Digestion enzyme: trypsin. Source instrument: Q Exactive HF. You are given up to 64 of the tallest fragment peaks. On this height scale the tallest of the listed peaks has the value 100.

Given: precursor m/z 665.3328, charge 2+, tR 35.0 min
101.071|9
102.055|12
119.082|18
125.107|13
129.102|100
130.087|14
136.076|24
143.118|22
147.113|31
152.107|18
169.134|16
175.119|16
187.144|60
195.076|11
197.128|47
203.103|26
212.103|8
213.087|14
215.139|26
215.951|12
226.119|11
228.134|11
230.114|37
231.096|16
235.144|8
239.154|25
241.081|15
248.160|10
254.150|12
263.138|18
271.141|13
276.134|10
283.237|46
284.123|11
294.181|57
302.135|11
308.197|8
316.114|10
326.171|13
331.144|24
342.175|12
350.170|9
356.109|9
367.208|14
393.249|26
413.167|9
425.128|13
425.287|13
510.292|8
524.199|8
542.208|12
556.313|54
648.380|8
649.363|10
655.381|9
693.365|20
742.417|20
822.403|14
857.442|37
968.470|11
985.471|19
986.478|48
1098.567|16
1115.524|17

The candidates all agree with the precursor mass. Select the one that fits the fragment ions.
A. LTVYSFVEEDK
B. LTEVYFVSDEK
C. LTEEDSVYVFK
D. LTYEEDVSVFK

C.

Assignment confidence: secure, 99%
Annotation: y1-H2O 129.102, a2 187.144, y2 294.181, y4 556.313, y8 986.478, b2-H2O 197.128, y7 857.442, y1 147.113, b2 215.139, y3 393.249, imm(Y) 136.076, y6 742.417, y9 1115.524, y1-NH3 130.087, b3-H2O 326.171, imm(E) 102.055, internal-DSV-H2O 284.123, y8-H2O 968.470, internal-DSV 302.135, y5 655.381, internal-SVY 350.170